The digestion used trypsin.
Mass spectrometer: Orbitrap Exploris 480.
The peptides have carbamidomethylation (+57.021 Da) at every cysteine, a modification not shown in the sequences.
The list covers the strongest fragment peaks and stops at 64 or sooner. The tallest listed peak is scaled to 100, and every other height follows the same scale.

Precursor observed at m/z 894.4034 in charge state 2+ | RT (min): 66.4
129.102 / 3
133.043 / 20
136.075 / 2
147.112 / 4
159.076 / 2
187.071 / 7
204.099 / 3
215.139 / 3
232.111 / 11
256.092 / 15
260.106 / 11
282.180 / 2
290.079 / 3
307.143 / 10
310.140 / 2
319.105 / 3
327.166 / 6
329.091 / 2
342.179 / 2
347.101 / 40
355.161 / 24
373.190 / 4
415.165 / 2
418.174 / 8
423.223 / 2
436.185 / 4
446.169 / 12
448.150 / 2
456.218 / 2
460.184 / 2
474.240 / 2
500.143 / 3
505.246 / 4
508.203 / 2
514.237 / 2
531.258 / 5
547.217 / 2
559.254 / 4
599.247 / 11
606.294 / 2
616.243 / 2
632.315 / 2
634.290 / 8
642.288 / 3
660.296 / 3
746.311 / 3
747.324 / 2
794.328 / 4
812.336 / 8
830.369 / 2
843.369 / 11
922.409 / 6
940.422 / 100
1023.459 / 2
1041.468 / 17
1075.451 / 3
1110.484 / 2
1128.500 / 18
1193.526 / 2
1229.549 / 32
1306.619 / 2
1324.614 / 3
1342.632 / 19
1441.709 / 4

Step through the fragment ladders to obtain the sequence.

Converting the precursor at m/z 894.4034 (2+) to neutral mass gives 1786.792 Da.

The y series goes from the C-terminus, and its starting value is water plus a proton (19.018):
y1 147.112: +128.094 = K
y2 307.143: +160.031 = C(+57.02)
y3 436.185: +129.042 = E
y4 599.247: +163.062 = Y
y5 746.311: +147.064 = F
y6 843.369: +97.058 = P
y7 940.422: +97.053 = P
y8 1041.468: +101.046 = T
y9 1128.500: +87.032 = S
y10 1229.549: +101.049 = T
y11 1342.632: +113.083 = L/I
y12 1441.709: +99.077 = V
Gap between the last y ion and the whole peptide (MH+): 346.09 = a gap that fits C(+57.02) + W (order open)

The b series is read from the N-terminus and starts from a proton (1.007):
b(n) 187.071: +186.064 = a gap that fits W, or A + D, or E + G (order open)
b(n) 347.101: +160.030 = C(+57.02)
b(n) 446.169: +99.068 = V
b(n) 559.254: +113.085 = L/I
b(n) 660.296: +101.042 = T

These steps get as far as [186.064 Da]CVLTSTPPFYECK, leaving the gaps open. L = Leu or Ile.

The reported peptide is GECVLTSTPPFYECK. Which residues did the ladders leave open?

186.064 = GE (calculated 186.064)
Calculated mass 1786.791 Da; observed 1786.792 Da.

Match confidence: secure
Annotation:
129.102: y1-H2O
133.043: imm(C(cam))
136.075: imm(Y)
147.112: y1
159.076: a2
187.071: b2
215.139: internal LT
232.111: internal CV-CO
260.106: internal CV
290.079: internal EC
307.143: y2
319.105: a3
329.091: b3-H2O
342.179: internal PPF
347.101: b3
373.190: internal CVL
418.174: y3-H2O
436.185: y3
446.169: b4
474.240: internal CVLT
505.246: internal PPFY
531.258: a5
559.254: b5
599.247: y4
634.290: internal PPFYE
642.288: b6-H2O
660.296: b6
746.311: y5
830.369: b8-H2O
843.369: y6
922.409: y7-H2O
940.422: y7
1023.459: y8-H2O
1041.468: y8
1110.484: y9-H2O
1128.500: y9
1229.549: y10
1324.614: y11-H2O
1342.632: y11
1441.709: y12